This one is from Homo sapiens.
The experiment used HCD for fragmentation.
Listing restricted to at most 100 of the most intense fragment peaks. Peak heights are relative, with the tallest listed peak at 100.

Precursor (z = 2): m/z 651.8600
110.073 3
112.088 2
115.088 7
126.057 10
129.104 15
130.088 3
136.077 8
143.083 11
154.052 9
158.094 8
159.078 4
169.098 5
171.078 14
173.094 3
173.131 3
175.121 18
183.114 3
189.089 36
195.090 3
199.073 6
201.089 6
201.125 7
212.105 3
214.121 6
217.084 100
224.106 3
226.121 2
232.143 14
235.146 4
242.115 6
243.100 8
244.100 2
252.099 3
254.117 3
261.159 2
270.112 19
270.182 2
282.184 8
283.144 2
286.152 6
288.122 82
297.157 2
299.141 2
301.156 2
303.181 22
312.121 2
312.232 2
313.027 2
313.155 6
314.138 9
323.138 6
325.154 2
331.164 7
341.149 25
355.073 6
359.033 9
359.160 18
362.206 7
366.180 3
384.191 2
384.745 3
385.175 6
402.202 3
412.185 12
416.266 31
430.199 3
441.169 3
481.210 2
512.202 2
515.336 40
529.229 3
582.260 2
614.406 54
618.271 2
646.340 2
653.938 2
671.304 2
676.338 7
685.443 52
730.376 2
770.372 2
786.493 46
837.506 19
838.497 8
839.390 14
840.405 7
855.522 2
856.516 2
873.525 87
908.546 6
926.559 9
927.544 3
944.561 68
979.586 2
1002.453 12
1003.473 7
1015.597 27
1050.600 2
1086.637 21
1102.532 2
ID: SEAAASTAVVIAGR (confidence 99%)
PTMs: none; Precursor mass error: +8.8 ppm; Explained intensity: 74%; Protein: Antithrombin-III (SERPINC1, P01008); Position in protein: 412-425; Species: Homo sapiens; Residues whose order the peaks leave open: S1-E2
What each peak is: 112.088 (Imm-R-NH3); 115.088 (internal AA-CO); 143.083 (internal AA); 158.094 (y1-NH3); 159.078 (internal AS); 173.094 (internal TA); 175.121 (y1); 189.089 (a2); 199.073 (b2-H2O); 201.089 (internal EA); 214.121 (internal AAA); 217.084 (b2); 232.143 (y2); 270.112 (b3-H2O); 270.182 (internal AVV); 286.152 (y3-NH3); 288.122 (b3); 301.156 (internal AAAS); 303.181 (y3); 312.232 (internal VVI); 331.164 (a4); 341.149 (b4-H2O); 359.160 (b4); 384.745 (y8-H2O^2+); 402.202 (a5); 412.185 (b5-H2O); 416.266 (y4); 430.199 (b5); 515.336 (y5); 614.406 (y6); 671.304 (b8-H2O); 685.443 (y7); 770.372 (b9-H2O); 786.493 (y8); 873.525 (y9); 926.559 (y10-H2O); 944.561 (y10); 1015.597 (y11); 1086.637 (y12)